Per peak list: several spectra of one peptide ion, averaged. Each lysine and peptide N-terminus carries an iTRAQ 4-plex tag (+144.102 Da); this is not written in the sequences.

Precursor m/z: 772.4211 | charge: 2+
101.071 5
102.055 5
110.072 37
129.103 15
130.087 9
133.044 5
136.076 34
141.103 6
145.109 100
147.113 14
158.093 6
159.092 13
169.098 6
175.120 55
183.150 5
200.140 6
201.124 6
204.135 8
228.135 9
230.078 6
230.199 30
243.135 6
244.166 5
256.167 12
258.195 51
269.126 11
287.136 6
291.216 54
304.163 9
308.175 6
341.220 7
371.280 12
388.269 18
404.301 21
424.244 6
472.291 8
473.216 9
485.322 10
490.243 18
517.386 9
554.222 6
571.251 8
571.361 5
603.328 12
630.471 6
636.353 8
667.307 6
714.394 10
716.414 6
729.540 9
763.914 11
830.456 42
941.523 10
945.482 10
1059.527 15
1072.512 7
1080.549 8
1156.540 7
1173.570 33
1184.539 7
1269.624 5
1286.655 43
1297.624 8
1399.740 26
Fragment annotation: y1 (175.120); y2 (304.163); y3 (490.243); y4 (603.328); y5 (716.414); y6 (830.456); y7 (945.482); y8 (1059.527); y9 (1173.570); y10 (1286.655); b1 (258.195); b2 (371.280); b3 (485.322); b5 (714.394); b7 (941.523); y1-NH3 (158.093); y2-NH3 (287.136); y3-NH3 (473.216); y9-NH3 (1156.540); y10-NH3 (1269.624); a1 (230.199); precursor-NH3²⁺ (763.914); IN-CO internal (200.140); IN internal (228.135); ND internal (230.078); NII internal (341.220); E immonium (102.055); W immonium (159.092); cleaved tag (145.109)
Proposed sequence: IINNDNIIWER
Certainty: 99%
Theoretical neutral mass: 1542.8276 Da | Cleavages seen: 10 of 10 | Order not shown by the fragments: none

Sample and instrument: This one is from Plasmodium falciparum. Frag. method: HCD.